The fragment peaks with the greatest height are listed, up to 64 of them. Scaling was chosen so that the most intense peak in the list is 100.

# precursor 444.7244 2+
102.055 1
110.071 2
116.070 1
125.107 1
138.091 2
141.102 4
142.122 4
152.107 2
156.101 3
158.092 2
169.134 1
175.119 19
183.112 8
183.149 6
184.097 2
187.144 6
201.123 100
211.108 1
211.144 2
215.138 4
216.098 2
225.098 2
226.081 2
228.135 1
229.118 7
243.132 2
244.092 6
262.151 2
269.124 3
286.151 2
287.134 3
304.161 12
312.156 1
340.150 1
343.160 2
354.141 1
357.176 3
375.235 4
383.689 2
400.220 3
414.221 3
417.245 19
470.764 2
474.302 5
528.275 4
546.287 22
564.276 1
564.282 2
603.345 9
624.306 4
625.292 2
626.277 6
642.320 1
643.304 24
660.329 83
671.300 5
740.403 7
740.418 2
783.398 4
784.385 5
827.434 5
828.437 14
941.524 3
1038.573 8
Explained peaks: [(102.06, "E immonium"), (158.09, "y1-NH3"), (175.12, "y1"), (201.12, "a2"), (211.11, "b2-H2O"), (215.14, "int. EL-CO"), (216.10, "int. NE-CO"), (226.08, "int. NE-H2O"), (228.14, "int. LN"), (229.12, "b2"), (243.13, "int. EL"), (244.09, "int. NE"), (286.15, "y2-H2O"), (287.13, "y2-NH3"), (304.16, "y2"), (343.16, "b3"), (357.18, "int. LNE"), (400.22, "y3-NH3"), (417.25, "y3"), (528.28, "y4-H2O"), (546.29, "y4"), (642.32, "y5-H2O"), (643.30, "y5-NH3"), (660.33, "y5")]
First choice: DLNELER (prob. 0.99)
Chemical formula: C36H61N11O15 | Monoisotopic mass: 887.4349 Da | Error: -0.7 ppm | Cleavages seen: 5 of 6 | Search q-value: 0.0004 | Order taken from the database: D1-L2

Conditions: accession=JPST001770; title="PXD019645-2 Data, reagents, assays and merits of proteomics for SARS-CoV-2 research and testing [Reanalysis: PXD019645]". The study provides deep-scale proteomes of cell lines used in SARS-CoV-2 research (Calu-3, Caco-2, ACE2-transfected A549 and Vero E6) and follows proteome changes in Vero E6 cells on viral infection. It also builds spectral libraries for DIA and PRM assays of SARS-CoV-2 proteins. The protease here was trypsin. Measurements were performed with Orbitrap Fusion Lumos as the instrument.